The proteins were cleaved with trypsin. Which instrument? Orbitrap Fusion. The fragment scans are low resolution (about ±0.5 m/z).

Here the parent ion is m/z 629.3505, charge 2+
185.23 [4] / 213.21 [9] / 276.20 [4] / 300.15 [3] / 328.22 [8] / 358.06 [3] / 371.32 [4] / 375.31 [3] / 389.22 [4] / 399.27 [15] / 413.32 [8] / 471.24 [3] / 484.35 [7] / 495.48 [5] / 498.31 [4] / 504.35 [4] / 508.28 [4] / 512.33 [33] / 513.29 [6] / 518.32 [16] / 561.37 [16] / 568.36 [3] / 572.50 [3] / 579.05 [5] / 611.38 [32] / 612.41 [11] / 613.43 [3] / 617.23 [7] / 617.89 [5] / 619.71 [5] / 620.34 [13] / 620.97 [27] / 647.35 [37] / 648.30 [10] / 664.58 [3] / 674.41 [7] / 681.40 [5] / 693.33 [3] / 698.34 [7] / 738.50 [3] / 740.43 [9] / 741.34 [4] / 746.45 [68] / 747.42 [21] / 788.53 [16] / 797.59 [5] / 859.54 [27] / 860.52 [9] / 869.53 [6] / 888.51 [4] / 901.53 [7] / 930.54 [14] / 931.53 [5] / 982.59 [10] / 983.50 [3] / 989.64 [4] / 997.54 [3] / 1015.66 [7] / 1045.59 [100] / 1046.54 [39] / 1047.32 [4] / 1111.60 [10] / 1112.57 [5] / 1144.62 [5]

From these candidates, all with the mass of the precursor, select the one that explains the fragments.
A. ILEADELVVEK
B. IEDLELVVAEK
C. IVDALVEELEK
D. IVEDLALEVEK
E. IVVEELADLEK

Pick C, IVDALVEELEK. Matched b and y ions per candidate: 6 for A, 9 for B, 19 for C, 10 for D and 10 for E.

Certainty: 99%
Ion assignments:
1045.59: y9
746.45: y6
1046.54: y9 iso1
647.35: y5
512.33: b5
611.38: b6
859.54: y7
747.42: y6 iso1
518.32: y4
399.27: b4
930.54: y8
620.34: prec-H2O(2+)
612.41: b6 iso1
648.30: y5 iso1
1111.60: b10
982.59: b9
213.21: b2
740.43: b7
860.52: y7 iso1
328.22: b3
484.35: a5
869.53: b8
513.29: b5 iso1
1112.57: b10 iso1
931.53: y8 iso1
1144.62: y10
389.22: y3
185.23: a2
276.20: y2
741.34: b7 iso1
983.50: b9 iso1
300.15: a3